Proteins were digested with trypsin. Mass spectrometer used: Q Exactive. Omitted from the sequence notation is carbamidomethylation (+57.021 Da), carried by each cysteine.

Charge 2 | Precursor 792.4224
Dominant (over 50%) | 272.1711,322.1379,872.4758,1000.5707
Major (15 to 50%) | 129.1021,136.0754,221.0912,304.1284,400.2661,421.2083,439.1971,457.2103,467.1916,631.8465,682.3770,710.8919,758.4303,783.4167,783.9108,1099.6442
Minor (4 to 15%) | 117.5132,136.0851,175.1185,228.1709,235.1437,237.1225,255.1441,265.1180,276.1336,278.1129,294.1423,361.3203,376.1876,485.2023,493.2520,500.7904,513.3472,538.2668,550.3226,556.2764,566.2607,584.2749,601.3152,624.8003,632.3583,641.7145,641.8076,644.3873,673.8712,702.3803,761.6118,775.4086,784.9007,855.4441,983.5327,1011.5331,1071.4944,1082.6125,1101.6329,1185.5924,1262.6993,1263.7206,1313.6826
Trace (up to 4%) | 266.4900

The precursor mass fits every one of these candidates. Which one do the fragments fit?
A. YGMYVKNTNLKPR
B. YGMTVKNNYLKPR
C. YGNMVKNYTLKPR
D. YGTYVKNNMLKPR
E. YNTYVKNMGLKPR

Choose D, YGTYVKNNMLKPR. Matched b and y ions: 8 for A, 8 for B, 8 for C, 20 for D and 7 for E.

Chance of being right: 99%
Explained peaks: y1 (175.12), y2 (272.17), y3 (400.27), y4 (513.35), y5 (644.39), y6 (758.43), y7 (872.48), y8 (1000.57), y8++ (500.79), y9 (1099.64), y9++ (550.32), y10 (1262.70), y10++ (631.85), y11++ (682.38), y12++ (710.89), b2 (221.09), b3 (322.14), b4 (485.20), b5 (584.27), b9 (1071.49), y2-NH3 (255.14), y7-NH3 (855.44), y8-NH3 (983.53), y9-NH3 (1082.61), y11-NH3++ (673.87), y12-NH3++ (702.38), b3-H2O (304.13), b4-H2O (467.19), b5-H2O (566.26), a3 (294.14), a4 (457.21), a5 (556.28), p-H2O++ (783.42), p-NH3++ (783.91), internal VK (228.17), internal TY-CO (237.12), internal TY (265.12), internal GTYV (421.21), immonium Y (136.08)